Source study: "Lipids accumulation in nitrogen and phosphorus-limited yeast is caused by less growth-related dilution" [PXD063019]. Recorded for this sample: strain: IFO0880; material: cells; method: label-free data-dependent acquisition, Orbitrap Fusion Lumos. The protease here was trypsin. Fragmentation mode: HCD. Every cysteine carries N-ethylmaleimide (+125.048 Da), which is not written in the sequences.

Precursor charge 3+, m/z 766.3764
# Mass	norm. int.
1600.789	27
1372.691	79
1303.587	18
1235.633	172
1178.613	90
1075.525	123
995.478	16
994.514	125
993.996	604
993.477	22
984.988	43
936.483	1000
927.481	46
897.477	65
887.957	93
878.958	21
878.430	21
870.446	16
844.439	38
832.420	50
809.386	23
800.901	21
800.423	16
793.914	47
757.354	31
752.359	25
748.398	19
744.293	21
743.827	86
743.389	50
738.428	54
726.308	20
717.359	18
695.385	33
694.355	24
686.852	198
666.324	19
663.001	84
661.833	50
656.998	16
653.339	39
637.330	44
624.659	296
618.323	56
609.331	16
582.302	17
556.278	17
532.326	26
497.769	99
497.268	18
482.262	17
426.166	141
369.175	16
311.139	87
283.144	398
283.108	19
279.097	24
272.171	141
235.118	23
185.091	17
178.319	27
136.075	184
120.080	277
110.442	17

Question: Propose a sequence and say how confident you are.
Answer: FYDPSTTIHGPSPPSSKPEPR - confident, 99%

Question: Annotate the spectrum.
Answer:
imm F 120.08
imm Y 136.08
internal PS 185.09
y2 272.17
internal YD 279.10
a2 283.14
b2 311.14
internal SPPS 369.18
b3 426.17
internal PPSSK 497.27
y9^2 497.77
y5-17 609.33
y12^2 618.32
y18^3 624.66
internal PSTTIH 637.33
y19^3 663.00
y13^2 686.85
y6-18 695.39
y14^2 743.39
y15^2 793.91
y7 800.42
y16^2 844.44
y17-18^2 878.96
y17^2 887.96
y8 897.48
y18-18^2 927.48
y18^2 936.48
y19-18^2 984.99
y19^2 994.00
y20^2 1075.53
y11 1178.61
y12 1235.63
b12 1303.59
y13 1372.69